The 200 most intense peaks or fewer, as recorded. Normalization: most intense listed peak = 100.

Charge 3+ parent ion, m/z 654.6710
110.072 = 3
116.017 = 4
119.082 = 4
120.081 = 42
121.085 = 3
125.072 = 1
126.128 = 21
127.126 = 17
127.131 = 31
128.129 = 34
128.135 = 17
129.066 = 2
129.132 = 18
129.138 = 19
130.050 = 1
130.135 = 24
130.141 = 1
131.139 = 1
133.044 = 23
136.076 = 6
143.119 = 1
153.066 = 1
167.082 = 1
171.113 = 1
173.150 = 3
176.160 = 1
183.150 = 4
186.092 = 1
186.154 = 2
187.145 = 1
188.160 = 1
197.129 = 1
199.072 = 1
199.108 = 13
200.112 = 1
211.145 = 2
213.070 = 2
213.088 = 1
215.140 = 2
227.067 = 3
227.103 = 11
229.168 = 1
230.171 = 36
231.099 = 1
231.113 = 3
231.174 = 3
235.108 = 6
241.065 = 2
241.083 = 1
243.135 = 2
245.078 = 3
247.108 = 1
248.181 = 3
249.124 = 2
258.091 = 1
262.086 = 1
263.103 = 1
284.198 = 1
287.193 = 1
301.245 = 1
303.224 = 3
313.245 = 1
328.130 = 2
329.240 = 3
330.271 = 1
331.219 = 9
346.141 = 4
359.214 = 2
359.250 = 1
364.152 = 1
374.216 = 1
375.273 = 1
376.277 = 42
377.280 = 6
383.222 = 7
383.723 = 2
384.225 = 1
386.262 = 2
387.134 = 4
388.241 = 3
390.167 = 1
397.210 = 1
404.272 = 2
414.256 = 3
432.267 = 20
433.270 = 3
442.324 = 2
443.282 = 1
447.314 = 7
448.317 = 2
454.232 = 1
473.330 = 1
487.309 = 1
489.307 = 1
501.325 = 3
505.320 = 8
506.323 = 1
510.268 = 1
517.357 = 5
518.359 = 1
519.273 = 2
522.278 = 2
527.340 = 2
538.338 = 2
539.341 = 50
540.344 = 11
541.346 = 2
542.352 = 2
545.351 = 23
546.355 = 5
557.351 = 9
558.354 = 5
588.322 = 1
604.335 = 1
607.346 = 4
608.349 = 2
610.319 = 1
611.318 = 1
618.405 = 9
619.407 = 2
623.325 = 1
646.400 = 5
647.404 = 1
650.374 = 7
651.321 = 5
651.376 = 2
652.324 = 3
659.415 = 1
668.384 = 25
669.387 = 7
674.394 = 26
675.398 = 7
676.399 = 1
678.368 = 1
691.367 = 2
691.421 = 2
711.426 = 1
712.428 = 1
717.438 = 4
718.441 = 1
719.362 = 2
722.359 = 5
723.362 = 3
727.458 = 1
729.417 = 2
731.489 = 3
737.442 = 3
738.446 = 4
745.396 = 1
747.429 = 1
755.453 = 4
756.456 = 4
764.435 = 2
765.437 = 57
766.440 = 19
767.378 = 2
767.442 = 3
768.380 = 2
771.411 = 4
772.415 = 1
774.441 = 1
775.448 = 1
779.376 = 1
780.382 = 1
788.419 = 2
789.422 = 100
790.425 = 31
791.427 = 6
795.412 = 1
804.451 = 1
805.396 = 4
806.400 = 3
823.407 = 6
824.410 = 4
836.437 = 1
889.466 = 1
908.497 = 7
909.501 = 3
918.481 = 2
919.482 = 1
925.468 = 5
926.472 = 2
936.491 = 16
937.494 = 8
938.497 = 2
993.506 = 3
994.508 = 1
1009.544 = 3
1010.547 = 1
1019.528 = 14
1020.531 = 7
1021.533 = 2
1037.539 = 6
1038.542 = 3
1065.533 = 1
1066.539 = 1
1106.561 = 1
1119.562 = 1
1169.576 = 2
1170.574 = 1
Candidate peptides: {"(+229.16)-TTLEN(+0.98)FTC(+57.02)PEYK(+229.16)": "99%"}
PTMs: a TMT 6/10/11-plex tag on the N-terminus, deamidation on N5, carbamidomethylation on C8 and a TMT 6/10/11-plex tag on K12; Chemical formula: C82[13C]8H138N16[15N]2O28S; Calculated mass: 1960.9858 Da; Share of listed intensity explained: 79%
Assigned peaks: 120.081 = Imm-F | 121.085 = Imm-F M+1 | 126.128 = reporter ion | 127.126 = reporter ion | 127.131 = reporter ion | 128.129 = reporter ion | 128.135 = reporter ion | 129.132 = reporter ion | 129.138 = reporter ion | 130.135 = reporter ion | 130.141 = reporter ion | 131.139 = reporter ion | 133.044 = Imm-C(cam) | 136.076 = Imm-Y | 187.145 = int(TL-CO) | 197.129 = int(TL-H2O) | 199.108 = int(PE-CO) | 200.112 = int(PE-CO) M+1 | 215.140 = int(TL) | 227.067 = int(EN(+0.98)-H2O) | 227.103 = int(PE) | 230.171 = intact tag | 231.113 = int(FT-H2O) | 231.174 = intact tag M+1 | 235.108 = int(N(+0.98)F-CO) | 243.135 = int(LE) | 245.078 = int(EN(+0.98)) | 249.124 = int(FT) | 258.091 = int(C(+57.02)P) | 262.086 = int(TC(+57.02)) | 263.103 = int(N(+0.98)F) | 303.224 = a1+ | 331.219 = b1+ | 346.141 = int(N(+0.98)FT-H2O) | 359.250 = y1-NH3+ | 364.152 = int(N(+0.98)FT) | 374.216 = y4-H2O++ | 376.277 = y1+ | 377.280 = y1+ M+1 | 383.222 = y4++ | 383.723 = y4++ M+1 | 384.225 = y4++ M+2 | 387.134 = int(C(+57.02)PE) | 390.167 = int(PEY) | 404.272 = a2+ | 414.256 = b2-H2O+ | 432.267 = b2+ | 433.270 = b2+ M+1 | 454.232 = y5-H2O++ | 517.357 = a3+ | 518.359 = a3+ M+1 | 527.340 = b3-H2O+ | 539.341 = y2+ | 540.344 = y2+ M+1 | 541.346 = y2+ M+2 | 545.351 = b3+ | 546.355 = b3+ M+1 | 646.400 = a4+ | 647.404 = a4+ M+1 | 650.374 = y3-H2O+ | 651.376 = y3-H2O+ M+1 | 668.384 = y3+ | 669.387 = y3+ M+1 | 674.394 = b4+ | 675.398 = b4+ M+1 | 676.399 = b4+ M+2 | 747.429 = y4-H2O+ | 765.437 = y4+ | 766.440 = y4+ M+1 | 767.442 = y4+ M+2 | 771.411 = b5-H2O+ | 772.415 = b5-H2O+ M+1 | 789.422 = b5+ | 790.425 = b5+ M+1 | 791.427 = b5+ M+2 | 908.497 = a6+ | 909.501 = a6+ M+1 | 918.481 = b6-H2O+ | 919.482 = b6-H2O+ M+1 | 925.468 = y5+ | 926.472 = y5+ M+1 | 936.491 = b6+ | 937.494 = b6+ M+1 | 938.497 = b6+ M+2 | 1009.544 = a7+ | 1010.547 = a7+ M+1 | 1019.528 = b7-H2O+ | 1020.531 = b7-H2O+ M+1 | 1021.533 = b7-H2O+ M+2 | 1037.539 = b7+ | 1038.542 = b7+ M+1

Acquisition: Organism: Mus musculus. Sample details: strain: C57BL/6J; material: pancreatic islets.